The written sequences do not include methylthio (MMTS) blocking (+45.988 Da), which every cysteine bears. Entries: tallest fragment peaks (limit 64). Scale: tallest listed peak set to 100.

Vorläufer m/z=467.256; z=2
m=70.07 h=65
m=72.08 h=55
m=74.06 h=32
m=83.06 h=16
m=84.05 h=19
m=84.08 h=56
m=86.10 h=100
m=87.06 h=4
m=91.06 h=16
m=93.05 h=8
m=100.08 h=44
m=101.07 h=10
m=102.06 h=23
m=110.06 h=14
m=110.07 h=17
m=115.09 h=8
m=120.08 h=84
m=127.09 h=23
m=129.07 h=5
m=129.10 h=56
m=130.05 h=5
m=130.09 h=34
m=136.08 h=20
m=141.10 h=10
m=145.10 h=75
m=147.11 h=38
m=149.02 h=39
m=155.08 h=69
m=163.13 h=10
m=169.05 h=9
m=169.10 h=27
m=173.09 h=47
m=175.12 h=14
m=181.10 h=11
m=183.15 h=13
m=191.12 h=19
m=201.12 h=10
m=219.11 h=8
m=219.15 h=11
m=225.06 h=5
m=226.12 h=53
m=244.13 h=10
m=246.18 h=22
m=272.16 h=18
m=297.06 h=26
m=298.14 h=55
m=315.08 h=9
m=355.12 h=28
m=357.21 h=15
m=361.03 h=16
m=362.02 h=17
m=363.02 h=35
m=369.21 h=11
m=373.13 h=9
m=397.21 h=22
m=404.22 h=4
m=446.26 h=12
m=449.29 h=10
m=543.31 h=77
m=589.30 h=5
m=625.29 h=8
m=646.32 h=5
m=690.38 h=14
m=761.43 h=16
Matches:
#1 ATAFPAEVK - 99%
Modifications: none
Molecular formula: C43H68N10O13
Intensity explained: 63%
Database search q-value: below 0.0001
Protein match: Dedicator of cytokinesis protein 11 (DOCK11, Q5JSL3)
Neutral mass: 932.497 Da
Order taken from the database: A1-T2, A6-E7
Marked peaks: 147.11 (y1), 246.18 (y2), 446.26 (y4), 543.31 (y5), 272.16 (y5++), 690.38 (y6), 761.43 (y7), 173.09 (b2), 244.13 (b3), 129.10 (y1-H2O), 130.09 (y1-NH3), 357.21 (y3-H2O), 155.08 (b2-H2O), 226.12 (b3-H2O), 145.10 (a2), 141.10 (internal PA-CO), 169.10 (internal PA), 191.12 (internal AF-CO), 219.11 (internal AF), 298.14 (internal PAE), 397.21 (internal PAEV), 70.07 (P immonium), 72.08 (V immonium), 74.06 (T immonium), 84.05 (E-H2O immonium), 84.08 (K-NH3 immonium), 102.06 (E immonium), 120.08 (F immonium)

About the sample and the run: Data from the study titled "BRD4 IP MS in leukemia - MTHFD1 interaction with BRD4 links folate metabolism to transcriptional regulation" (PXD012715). Organism: Homo sapiens. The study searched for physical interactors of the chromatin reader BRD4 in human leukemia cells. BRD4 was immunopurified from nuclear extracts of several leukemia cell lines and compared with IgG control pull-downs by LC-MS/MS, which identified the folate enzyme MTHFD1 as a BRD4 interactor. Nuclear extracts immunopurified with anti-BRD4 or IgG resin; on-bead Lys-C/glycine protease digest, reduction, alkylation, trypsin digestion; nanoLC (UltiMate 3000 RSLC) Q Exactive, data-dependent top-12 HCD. Recorded for this sample: material: nuclear extract of leukemia cells; extract: BRD4 immunopurification, on-bead digest. For digestion, trypsin was used. Instrument and fragmentation method: Q Exactive, HCD.